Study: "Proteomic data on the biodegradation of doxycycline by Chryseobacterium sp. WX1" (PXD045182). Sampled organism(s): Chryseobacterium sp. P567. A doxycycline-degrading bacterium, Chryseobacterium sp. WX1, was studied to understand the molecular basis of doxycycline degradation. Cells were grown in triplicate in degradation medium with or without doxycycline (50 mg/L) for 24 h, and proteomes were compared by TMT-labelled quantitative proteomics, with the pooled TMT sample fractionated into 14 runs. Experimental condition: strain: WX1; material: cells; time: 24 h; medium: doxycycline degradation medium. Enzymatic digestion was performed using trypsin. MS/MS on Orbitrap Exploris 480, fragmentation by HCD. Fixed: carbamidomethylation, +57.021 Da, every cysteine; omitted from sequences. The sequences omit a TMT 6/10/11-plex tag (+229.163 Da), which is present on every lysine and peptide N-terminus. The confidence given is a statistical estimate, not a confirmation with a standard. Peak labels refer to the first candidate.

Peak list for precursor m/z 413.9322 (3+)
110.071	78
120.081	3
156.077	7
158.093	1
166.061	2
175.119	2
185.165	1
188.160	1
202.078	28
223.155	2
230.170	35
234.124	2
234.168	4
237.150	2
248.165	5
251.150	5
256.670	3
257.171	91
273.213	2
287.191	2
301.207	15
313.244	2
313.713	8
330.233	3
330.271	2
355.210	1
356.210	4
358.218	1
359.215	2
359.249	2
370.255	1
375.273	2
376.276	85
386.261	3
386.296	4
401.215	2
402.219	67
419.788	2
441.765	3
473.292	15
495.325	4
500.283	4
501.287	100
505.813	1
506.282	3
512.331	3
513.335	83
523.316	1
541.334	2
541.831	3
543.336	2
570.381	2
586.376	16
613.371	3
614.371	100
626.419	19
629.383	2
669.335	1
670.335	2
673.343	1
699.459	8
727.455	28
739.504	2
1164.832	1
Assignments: imm. H = 110.071; internal LH-CO = 223.155; intact tag = 230.170; internal LH = 251.150; y2++ = 257.171; b1+ = 287.191; y3++ = 313.713; y1-NH3+ = 359.249; y4++ = 370.255; y1+ = 376.276; b2+ = 402.219; y5++ = 419.788; a3+ = 473.292; y2-H2O+ = 495.325; b3+ = 501.287; y2+ = 513.335; a4+ = 586.376; b4+ = 614.371; y3+ = 626.419; a5+ = 699.459; b5+ = 727.455; y4+ = 739.504
Putative peptide: GDVLLHK
Posterior probability: 99%
Mods: only the fixed ones; Theoretical neutral mass: 1238.7753 Da; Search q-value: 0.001; Protein match: DNA primase (dnaG, A0A411DQK6)